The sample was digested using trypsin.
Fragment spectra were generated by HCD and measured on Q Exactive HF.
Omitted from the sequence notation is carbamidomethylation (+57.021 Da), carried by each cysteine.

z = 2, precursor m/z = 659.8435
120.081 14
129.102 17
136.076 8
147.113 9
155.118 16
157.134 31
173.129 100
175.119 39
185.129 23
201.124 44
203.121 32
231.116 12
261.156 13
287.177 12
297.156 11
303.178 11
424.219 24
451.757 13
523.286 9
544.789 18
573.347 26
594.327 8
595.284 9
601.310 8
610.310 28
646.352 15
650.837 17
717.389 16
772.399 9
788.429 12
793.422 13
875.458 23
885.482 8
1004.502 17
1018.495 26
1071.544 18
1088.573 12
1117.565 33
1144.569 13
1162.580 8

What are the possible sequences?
{"VMGELTDELRR": "secure, 99%"}

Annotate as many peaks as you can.
175.119 -> y1 +R; 573.347 -> y4 +ELR; 451.757 -> y7^2+ +LTD; 1088.573 -> y9 +GE; 544.789 -> y9^2+; 610.310 -> y10^2+ +M; 231.116 -> b2 +VM; 1144.569 -> b10; 772.399 -> y6-NH3; 885.482 -> y7-NH3; 1071.544 -> y9-NH3; 601.310 -> y10-H2O^2+; 203.121 -> a2; 650.837 -> prec-H2O^2+

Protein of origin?
Membrane protein (pilM, P74186), residues 280 to 290.